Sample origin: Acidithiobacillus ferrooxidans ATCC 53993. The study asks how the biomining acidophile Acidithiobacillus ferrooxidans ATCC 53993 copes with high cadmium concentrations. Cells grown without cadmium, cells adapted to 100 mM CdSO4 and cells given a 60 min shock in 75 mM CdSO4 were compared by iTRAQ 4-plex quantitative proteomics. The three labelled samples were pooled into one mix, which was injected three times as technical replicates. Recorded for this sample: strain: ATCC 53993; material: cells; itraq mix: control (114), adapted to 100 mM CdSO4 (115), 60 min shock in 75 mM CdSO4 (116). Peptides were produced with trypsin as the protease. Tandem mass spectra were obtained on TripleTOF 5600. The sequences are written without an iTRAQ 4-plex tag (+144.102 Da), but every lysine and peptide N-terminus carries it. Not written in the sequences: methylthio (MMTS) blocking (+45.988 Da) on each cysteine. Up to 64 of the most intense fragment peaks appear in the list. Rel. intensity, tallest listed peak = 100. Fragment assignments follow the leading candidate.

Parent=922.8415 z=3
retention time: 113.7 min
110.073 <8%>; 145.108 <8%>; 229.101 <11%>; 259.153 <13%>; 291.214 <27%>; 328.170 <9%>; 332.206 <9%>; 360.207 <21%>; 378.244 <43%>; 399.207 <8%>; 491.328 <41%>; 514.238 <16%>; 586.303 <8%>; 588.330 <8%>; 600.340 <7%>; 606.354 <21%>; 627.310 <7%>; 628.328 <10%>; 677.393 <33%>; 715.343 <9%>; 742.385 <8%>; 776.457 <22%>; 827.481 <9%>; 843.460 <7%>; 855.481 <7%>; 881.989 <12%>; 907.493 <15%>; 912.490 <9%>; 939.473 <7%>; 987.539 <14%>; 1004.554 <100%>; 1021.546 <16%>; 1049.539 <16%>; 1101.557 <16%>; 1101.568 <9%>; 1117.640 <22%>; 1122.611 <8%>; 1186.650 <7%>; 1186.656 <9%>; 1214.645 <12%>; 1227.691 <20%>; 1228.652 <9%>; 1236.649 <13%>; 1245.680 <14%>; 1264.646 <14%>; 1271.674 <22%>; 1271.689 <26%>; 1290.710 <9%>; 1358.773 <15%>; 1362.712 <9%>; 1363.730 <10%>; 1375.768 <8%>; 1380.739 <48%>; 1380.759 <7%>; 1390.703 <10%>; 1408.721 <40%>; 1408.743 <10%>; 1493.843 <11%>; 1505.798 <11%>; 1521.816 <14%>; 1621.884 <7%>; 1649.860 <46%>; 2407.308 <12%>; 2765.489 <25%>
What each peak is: {"291.214": "y1", "378.244": "y2", "491.328": "y3", "606.354": "y4", "677.393": "y5", "776.457": "y6", "907.493": "y7", "1004.554": "y8", "1117.640": "y9", "1245.680": "y10", "1358.773": "y11", "2407.308": "y20", "259.153": "b1", "360.207": "b2", "586.303": "b4", "715.343": "b5", "987.539": "b6", "1101.568": "b8", "1214.645": "b9", "1271.689": "b10", "1408.743": "b11", "1521.816": "b12", "1649.860": "b13", "881.989": "b14^2", "1227.691": "y10-H2O", "1228.652": "y10-NH3", "1390.703": "b11-H2O", "1186.650": "b20-NH3^2", "332.206": "a2", "1186.656": "a9", "1380.739": "a11", "1621.884": "a13", "229.101": "int(PM)", "328.170": "int(PMV)", "399.207": "int(PMVA)", "627.310": "int(PMVADL)", "742.385": "int(PEEKGG)", "110.073": "H immonium", "145.108": "intact tag"}
Possible sequences:
1. NTPEEKGGIGHIQLPMVADLSK (prob. 0.99)
Theoretical neutral mass: 2765.5111 Da | Precursor mass error: -3.1 ppm | Intensity explained: 70% | Species: Acidithiobacillus ferrooxidans | Observed mass: 2765.503 Da